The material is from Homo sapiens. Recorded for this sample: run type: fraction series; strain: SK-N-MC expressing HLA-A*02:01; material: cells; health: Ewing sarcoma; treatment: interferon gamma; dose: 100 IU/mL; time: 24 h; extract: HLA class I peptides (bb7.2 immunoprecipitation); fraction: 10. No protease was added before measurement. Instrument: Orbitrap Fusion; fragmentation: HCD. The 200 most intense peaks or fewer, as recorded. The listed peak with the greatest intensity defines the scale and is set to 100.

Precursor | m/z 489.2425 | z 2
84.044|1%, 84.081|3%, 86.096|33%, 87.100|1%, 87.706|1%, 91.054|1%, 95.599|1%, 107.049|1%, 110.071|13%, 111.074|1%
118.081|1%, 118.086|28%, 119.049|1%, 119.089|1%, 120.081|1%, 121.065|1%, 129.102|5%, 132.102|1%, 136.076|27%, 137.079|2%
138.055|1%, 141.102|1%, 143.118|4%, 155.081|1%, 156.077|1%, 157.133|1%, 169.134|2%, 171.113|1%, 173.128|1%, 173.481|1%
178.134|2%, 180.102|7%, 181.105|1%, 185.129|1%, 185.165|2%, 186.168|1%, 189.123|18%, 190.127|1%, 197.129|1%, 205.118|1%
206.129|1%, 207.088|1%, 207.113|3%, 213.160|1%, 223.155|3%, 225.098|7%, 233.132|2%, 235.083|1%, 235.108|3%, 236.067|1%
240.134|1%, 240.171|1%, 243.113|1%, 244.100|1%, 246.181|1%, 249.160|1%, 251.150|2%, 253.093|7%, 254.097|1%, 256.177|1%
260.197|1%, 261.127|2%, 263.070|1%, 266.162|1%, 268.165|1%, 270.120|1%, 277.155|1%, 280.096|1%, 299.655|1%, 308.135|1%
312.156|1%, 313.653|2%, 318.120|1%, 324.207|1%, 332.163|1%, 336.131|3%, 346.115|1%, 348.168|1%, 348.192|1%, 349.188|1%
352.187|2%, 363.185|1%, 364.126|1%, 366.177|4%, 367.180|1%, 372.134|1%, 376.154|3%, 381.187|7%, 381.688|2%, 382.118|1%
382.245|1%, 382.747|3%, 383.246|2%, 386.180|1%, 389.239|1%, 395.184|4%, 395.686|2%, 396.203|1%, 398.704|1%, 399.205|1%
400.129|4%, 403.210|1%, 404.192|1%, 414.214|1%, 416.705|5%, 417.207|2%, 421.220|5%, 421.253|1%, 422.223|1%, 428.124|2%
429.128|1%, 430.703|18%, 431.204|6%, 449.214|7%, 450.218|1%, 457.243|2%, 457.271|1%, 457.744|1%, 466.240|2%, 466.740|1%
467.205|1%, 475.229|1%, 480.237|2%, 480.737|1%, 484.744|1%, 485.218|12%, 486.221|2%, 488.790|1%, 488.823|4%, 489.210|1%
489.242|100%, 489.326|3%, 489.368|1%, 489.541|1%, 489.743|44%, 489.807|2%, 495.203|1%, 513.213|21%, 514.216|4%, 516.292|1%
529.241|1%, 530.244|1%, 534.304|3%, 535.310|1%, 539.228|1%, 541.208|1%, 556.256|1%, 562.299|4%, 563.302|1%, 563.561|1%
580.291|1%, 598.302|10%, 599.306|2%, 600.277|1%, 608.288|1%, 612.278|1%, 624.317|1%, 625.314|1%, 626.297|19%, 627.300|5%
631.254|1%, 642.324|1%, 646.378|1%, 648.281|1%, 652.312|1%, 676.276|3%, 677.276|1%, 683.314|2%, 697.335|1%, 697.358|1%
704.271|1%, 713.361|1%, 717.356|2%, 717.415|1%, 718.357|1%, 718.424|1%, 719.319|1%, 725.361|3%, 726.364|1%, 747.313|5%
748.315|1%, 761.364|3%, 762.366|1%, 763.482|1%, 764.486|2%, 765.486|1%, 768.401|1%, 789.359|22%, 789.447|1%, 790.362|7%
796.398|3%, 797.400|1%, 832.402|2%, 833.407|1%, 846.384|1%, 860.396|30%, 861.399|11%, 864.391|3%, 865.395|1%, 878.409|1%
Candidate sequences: {"LM(+15.99)DHIYAV": "confident"}
Mods: oxidation on M2 | Chemical formula: C44H68N10O13S | Calculated monoisotopic mass: 976.4688 Da | Mass error: +1.7 ppm | Explained intensity: 72% | Bonds covered: 7 of 7 | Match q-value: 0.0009 | Protein: Conserved oligomeric Golgi complex subunit 5 (COG5, Q9UP83) | Location: 337-344 | Taxon: Homo sapiens
Annotated peaks: 86.096: L/I immonium | 87.100: L/I immonium M+1 | 110.071: H immonium | 111.074: H immonium M+1 | 118.086: y1 | 119.089: y1 M+1 | 136.076: Y immonium | 137.079: Y immonium M+1 | 171.113: y2-H2O | 189.123: y2 | 190.127: y2 M+1 | 197.129: b2-CH4SO | 207.113: int(YA-CO) | 223.155: int(HI-CO) | 225.098: int(DH-CO) | 233.132: a2 | 235.108: int(YA) | 249.160: int(IY-CO) | 251.150: int(HI) | 253.093: int(DH) | 254.097: int(DH) M+1 | 261.127: b2 | 263.070: int(M(+15.99)D) | 277.155: int(IY) | 312.156: b3-CH4SO | 313.653: b5^2 | 348.192: int(IYA) | 352.187: y3 | 366.177: int(DHI) | 367.180: int(DHI) M+1 | 376.154: b3 | 386.180: b6-H2O^2 | 395.184: b6^2 | 395.686: b6^2 M+1 | 400.129: int(M(+15.99)DH) | 414.214: int(HIY) | 430.703: b7^2 | 431.204: b7^2 M+1 | 449.214: b4-CH4SO | 450.218: b4-CH4SO M+1 | 457.243: parent-CH4SO^2 | 457.744: parent-CH4SO^2 M+1 | 480.237: parent-H2O^2 | 480.737: parent-H2O^2 M+1 | 485.218: a4 | 486.221: a4 M+1 | 489.242: parent^2 | 495.203: b4-H2O | 513.213: b4 | 514.216: b4 M+1 | 529.241: int(DHIY) | 530.244: int(DHIY) M+1 | 562.299: b5-CH4SO | 563.302: b5-CH4SO M+1 | 598.302: a5 | 599.306: a5 M+1 | 608.288: b5-H2O | 626.297: b5 | 627.300: b5 M+1 | 717.356: y6 | 718.357: y6 M+1 | 725.361: b6-CH4SO | 726.364: b6-CH4SO M+1 | 761.364: a6 | 762.366: a6 M+1 | 789.359: b6 | 790.362: b6 M+1 | 796.398: b7-CH4SO | 797.400: b7-CH4SO M+1 | 832.402: a7 | 833.407: a7 M+1 | 846.384: y7-H2O | 860.396: b7 | 861.399: b7 M+1 | 864.391: y7 | 865.395: y7 M+1
Apparently also in the isolation window: M(+15.99)LASAVEKL (2+, m/z 489.27): 132.102: y1 | 260.197: y2 | 332.163: b3 | 389.239: y3 | 646.378: y6 | 717.415: y7